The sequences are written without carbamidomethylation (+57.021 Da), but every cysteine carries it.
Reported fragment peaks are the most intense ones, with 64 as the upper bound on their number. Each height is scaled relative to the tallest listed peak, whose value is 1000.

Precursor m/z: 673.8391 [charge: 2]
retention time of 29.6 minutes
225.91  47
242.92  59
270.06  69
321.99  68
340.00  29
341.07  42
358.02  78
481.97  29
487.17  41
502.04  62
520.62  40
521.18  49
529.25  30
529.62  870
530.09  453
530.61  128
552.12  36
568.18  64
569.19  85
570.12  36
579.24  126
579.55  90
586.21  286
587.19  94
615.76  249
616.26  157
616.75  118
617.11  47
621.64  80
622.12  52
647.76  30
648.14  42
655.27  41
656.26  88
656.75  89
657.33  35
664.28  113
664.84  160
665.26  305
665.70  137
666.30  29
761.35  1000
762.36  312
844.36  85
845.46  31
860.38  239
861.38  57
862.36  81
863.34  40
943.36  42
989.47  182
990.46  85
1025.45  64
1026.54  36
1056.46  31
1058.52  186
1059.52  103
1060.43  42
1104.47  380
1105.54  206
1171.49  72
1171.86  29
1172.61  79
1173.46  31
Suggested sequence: NKDEVPVNEFR [0.99]
Precursor error: +0.8 ppm
Backbone bonds with an ion: 7 of 10
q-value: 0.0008
Order not fixed by the main ion series: N1-K2, V7-E9
Ions assigned:
321.99 → y(2)
341.07 → b(3)-17
358.02 → b(3)
487.17 → b(4)
568.18 → b(5)-18
569.19 → b(5)-17
570.12 → b(5)-17 13C
586.21 → b(5)
587.19 → b(5) 13C
655.27 → a(6)
664.28 → y(5)
664.84 → parent-18^2
761.35 → y(6)
762.36 → y(6) 13C
860.38 → y(7)
861.38 → y(7) 13C
989.47 → y(8)
990.46 → y(8) 13C
1025.45 → b(9)
1026.54 → b(9) 13C
1104.47 → y(9)
1105.54 → y(9) 13C
1172.61 → b(10)
1173.46 → b(10) 13C

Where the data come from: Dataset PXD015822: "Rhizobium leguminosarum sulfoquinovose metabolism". The sample was prepared from Rhizobium cf. leguminosarum. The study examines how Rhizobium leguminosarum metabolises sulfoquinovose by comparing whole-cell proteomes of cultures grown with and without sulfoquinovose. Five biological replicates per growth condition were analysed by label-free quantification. Proteolysis was carried out with trypsin. Instrument = LTQ Orbitrap Elite; fragmentation = CID. Fragment tolerance: 0.5 m/z.